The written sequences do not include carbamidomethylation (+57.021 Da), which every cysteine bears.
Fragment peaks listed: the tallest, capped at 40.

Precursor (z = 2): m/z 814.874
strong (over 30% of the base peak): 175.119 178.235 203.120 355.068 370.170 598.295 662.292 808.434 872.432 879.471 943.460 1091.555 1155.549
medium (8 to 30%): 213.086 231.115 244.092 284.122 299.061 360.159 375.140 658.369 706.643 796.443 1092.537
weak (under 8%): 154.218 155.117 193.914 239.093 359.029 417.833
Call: VMENPDAPIPENM[Oxidation]R
Reliability: very high
Modifications: oxidation on M13; Bond coverage: 7 of 13; Organism: Trichoplusia ni; Observed mass: 1627.733 Da
Assigned peaks:
175.119 → y1
203.120 → a2
213.086 → internal-PD
231.115 → b2
244.092 → internal-EN
284.122 → internal-PDA
360.159 → b3
598.295 → y5-CH4SO
662.292 → y5
808.434 → y7-CH4SO
872.432 → y7
879.471 → y8-CH4SO
943.460 → y8
1091.555 → y10-CH4SO
1155.549 → y10

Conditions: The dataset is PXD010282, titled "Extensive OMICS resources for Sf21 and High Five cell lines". The study's record names Spodoptera frugiperda and Trichoplusia ni. Experimental condition: strain: High Five; material: cells; extract: tryptic peptides, high pH reversed-phase prefractionated; method: MaxQuant Andromeda peak list, HCD FTMS. Enzyme: trypsin. Multiply charged fragments may be listed at their singly charged m/z, since the data were charge-deconvoluted.